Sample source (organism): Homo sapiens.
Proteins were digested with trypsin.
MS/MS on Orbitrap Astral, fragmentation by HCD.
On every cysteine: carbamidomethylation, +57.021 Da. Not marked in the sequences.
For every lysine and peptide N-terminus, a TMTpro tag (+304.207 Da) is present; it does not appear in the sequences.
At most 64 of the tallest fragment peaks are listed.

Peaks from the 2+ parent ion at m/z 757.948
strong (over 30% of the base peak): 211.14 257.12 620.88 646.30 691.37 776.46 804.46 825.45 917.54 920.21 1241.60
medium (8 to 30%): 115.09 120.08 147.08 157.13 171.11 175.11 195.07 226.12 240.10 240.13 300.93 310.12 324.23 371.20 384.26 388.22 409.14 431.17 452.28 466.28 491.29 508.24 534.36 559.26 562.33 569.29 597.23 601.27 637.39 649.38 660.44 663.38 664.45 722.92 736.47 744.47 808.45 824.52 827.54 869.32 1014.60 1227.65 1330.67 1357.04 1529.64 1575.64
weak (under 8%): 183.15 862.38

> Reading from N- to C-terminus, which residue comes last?
The residue is glutamine (Q).

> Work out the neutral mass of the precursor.
The value is 1513.881 Da, the product of (m/z − 1.00728) and 2.

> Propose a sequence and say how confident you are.
WAELLPLLQQ
Certainty: high, 99%

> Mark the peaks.
147.08 [y1] | 257.12 [y2-H2O] | 324.23 [LLP internal] | 371.20 [y3-NH3] | 388.22 [y3] | 452.28 [PLLQ internal] | 491.29 [b1] | 562.33 [b2] | 663.38 [a3] | 691.37 [b3] | 776.46 [a4] | 804.46 [b4] | 824.52 [y7] | 917.54 [b5]

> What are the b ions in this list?
b1, b2, b3, b4 and b5.

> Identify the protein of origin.
Ribonuclease inhibitor (RNH1, P13489), residues 20 to 29.

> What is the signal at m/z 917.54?
m/z 917.54 is labelled b5, which refers to the first 5 residues (WAELL), charge 1+.

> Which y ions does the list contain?
y1, y3 and y7.